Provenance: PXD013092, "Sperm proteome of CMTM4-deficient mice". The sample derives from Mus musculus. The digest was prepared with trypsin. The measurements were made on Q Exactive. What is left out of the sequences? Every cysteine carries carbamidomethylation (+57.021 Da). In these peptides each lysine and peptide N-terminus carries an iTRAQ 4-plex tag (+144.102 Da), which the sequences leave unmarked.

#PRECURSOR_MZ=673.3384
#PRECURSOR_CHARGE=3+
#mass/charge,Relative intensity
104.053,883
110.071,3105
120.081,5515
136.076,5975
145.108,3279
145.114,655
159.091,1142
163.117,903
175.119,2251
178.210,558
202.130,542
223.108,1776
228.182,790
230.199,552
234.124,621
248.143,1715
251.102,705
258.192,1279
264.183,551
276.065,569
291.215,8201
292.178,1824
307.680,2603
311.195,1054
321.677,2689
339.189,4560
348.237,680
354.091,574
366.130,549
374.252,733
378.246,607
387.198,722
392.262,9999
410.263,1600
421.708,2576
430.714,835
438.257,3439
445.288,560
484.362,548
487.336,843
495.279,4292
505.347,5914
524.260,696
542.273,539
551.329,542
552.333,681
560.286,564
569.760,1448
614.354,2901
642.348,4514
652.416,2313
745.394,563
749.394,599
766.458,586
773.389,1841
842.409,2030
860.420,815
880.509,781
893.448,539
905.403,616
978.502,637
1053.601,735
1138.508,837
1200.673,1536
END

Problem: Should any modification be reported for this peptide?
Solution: None.

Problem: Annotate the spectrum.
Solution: 291.215 y1 | 392.262 y2 | 505.347 y3 | 652.416 y4 | 766.458 y5 | 880.509 y6 | 202.130 b1 | 339.189 b2 | 438.257 b3 | 495.279 b4 | 248.143 b4 2+ | 642.348 b5 | 321.677 b5 2+ | 773.389 b6 | 387.198 b6 2+ | 860.420 b7 | 430.714 b7 2+ | 1138.508 b9 | 569.760 b9 2+ | 374.252 y2-H2O | 487.336 y3-H2O | 978.502 y7-NH3 | 842.409 b7-H2O | 421.708 b7-H2O 2+ | 311.195 a2 | 410.263 a3 | 614.354 a5 | 745.394 a6 | 223.108 int(SY-CO) | 251.102 int(SY) | 366.130 int(SYD) | 104.053 immonium M | 110.071 immonium H | 120.081 immonium F | 136.076 immonium Y | 145.108 tag ion

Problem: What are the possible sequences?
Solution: GHVGFMSYDNNFLTK
Confidence: 99%

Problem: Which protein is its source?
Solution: Fibrous sheath-interacting protein 2 (Fsip2, A2ARZ3), residues 3912 to 3926.